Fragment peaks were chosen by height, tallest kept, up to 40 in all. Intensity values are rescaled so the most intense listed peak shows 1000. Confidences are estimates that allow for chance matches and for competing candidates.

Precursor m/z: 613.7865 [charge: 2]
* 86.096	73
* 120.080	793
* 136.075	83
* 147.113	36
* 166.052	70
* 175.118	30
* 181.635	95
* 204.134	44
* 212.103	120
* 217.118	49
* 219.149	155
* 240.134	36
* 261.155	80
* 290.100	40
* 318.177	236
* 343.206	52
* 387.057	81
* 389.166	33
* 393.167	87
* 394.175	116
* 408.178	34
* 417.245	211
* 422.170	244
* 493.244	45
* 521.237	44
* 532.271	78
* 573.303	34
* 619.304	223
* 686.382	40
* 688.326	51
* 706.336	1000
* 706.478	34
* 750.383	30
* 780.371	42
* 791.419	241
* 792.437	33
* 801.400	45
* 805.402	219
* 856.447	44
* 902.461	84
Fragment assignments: 147.11: y1 | 204.13: y2 | 261.16: y3 | 318.18: y4 | 417.25: y5 | 532.27: y6 | 619.30: y7 | 706.34: y8 | 805.40: y9 | 422.17: b3 | 521.24: b4 | 688.33: y8-H2O | 394.18: a3 | 493.24: a4 | 290.10: internal-SSD | 389.17: internal-VSSD | 120.08: immonium F | 136.08: immonium Y
Best match: [-17.0265]-QYFVSSDVGGGK
Probability correct: 0.99
Modifications: cyclisation to pyroglutamate on the N-terminus
Formula: C55H79N13O19
Theoretical neutral mass: 1225.5615 Da
Error: -2.5 ppm
Explained intensity: 70%
Bonds covered: 9 of 11
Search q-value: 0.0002
Residues whose order the peaks leave open: Q1-F3

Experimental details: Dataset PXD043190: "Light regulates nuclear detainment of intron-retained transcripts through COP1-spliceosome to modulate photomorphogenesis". Material from Arabidopsis thaliana was analysed. The sample: genotype: DCS3 overexpression (HA tag); treatment: immunoprecipitation bait DCS3 (HA tag). Digestion protease: trypsin. For these measurements the instrument was Orbitrap Fusion and fragmentation was done by HCD.